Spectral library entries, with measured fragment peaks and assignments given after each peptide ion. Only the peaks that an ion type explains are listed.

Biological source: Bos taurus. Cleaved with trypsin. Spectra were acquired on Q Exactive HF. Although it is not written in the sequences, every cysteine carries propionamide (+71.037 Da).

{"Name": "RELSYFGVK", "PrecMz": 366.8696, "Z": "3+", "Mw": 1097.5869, "ms2": [[649.333, 18, "b5"], [621.330, 13, "a5"], [613.334, 10, "y5"], [486.265, 40, "b4"], [468.256, 25, "b4-H2O"], [458.269, 12, "a4"], [450.267, 40, "y4"], [399.235, 24, "b3"], [371.239, 13, "a3"], [303.202, 33, "y3"], [286.151, 21, "b2"], [147.113, 46, "y1"], [136.076, 89, "imm. Y"], [130.086, 21, "y1-NH3"], [129.102, 28, "y1-H2O"], [120.081, 100, "imm. F"], [86.097, 51, "imm. L/I"], [84.081, 17, "imm. K-NH3"]]}
Est. probability: 99%

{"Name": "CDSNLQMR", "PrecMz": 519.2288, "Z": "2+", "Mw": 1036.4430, "ms2": [[863.397, 15, "y7"], [748.374, 33, "y6"], [547.301, 16, "y4"], [434.216, 19, "y3"], [306.158, 16, "y2"], [290.080, 15, "b2"], [175.118, 29, "y1"], [147.058, 35, "a1"], [101.071, 13, "imm. Q"], [86.097, 100, "imm. L/I"]]}
Est. probability: 99%

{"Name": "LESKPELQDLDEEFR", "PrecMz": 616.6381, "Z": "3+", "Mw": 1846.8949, "ms2": [[1390.628, 35, "y11"], [1051.478, 21, "y8"], [923.410, 64, "y7"], [859.409, 31, "y14-NH3++"], [808.381, 47, "y6"], [803.390, 20, "y13++"], [797.437, 32, "b7"], [695.824, 63, "y11++"], [695.295, 100, "y5"], [580.269, 40, "y4"], [458.265, 19, "b4"], [451.230, 27, "y3"], [322.186, 29, "y2"], [244.091, 20, "int(QD)"], [243.134, 54, "b2"], [215.139, 95, "a2"], [175.118, 41, "y1"]]}
Est. probability: 99%

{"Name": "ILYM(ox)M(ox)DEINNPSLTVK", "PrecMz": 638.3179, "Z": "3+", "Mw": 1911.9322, "ms2": [[1155.494, 3, "b9"], [1041.466, 5, "b8"], [1023.442, 3, "b8-H2O"], [1013.461, 3, "a8"], [985.562, 5, "y9"], [977.467, 3, "b8-CH4SO"], [928.377, 31, "b7"], [910.366, 5, "b7-H2O"], [900.379, 6, "a7"], [872.480, 31, "y8"], [864.377, 9, "b7-CH4SO"], [799.332, 18, "b6"], [781.328, 3, "b6-H2O"], [758.439, 25, "y7"], [741.417, 2, "y7-NH3"], [735.335, 5, "b6-CH4SO"], [684.310, 4, "b5"], [644.396, 100, "y6"], [626.383, 6, "y6-H2O"], [620.308, 2, "b5-CH4SO"], [573.165, 14, "int(YM(ox)M(ox)D)"], [571.227, 3, "int(LYM(ox)M(ox))"], [547.343, 16, "y5"], [539.145, 9, "int(M(ox)M(ox)DE)"], [537.272, 8, "b4"], [498.293, 5, "int(PSLTV)"], [460.310, 9, "y4"], [458.140, 4, "int(YM(ox)M(ox))"], [428.231, 3, "y8-NH3++"], [424.189, 5, "int(LYM(ox))"], [410.105, 6, "int(M(ox)M(ox)D)"], [399.222, 9, "int(PSLT)"], [392.110, 5, "int(M(ox)DE)"], [390.239, 5, "b3"], [347.228, 17, "y3"], [322.702, 27, "y6++"], [311.105, 10, "int(YM(ox))"], [298.176, 3, "int(PSL)"], [295.078, 4, "int(M(ox)M(ox))"], [280.165, 5, "int(PSL-H2O)"], [263.069, 4, "int(M(ox)D)"], [246.180, 7, "y2"], [245.076, 4, "int(DE)"], [229.093, 11, "int(NN)"], [228.134, 5, "int(IN)"], [227.175, 25, "b2"], [201.122, 2, "int(SL)"], [199.180, 36, "a2"], [185.092, 4, "int(PS)"], [183.112, 2, "int(SL-H2O)"], [173.128, 2, "int(SL-CO)"], [167.081, 2, "int(PS-H2O)"], [147.113, 14, "y1"], [136.075, 8, "imm. Y"]]}
Est. probability: 99%

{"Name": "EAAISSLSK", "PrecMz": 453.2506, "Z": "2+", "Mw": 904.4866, "ms2": [[705.415, 8, "y7"], [634.381, 12, "y6"], [521.293, 35, "y5"], [234.145, 12, "y2"], [201.123, 9, "int(IS)"], [201.087, 8, "b2"], [185.127, 7, "int(AI)"], [183.077, 9, "b2-H2O"], [173.092, 16, "a2"], [157.134, 16, "int(AI-CO)"], [147.113, 9, "y1"], [130.086, 8, "y1-NH3"], [129.102, 12, "y1-H2O"], [102.055, 22, "a1"], [86.097, 100, "imm. L/I"], [84.081, 10, "imm. K-NH3"]]}
Est. probability: 99%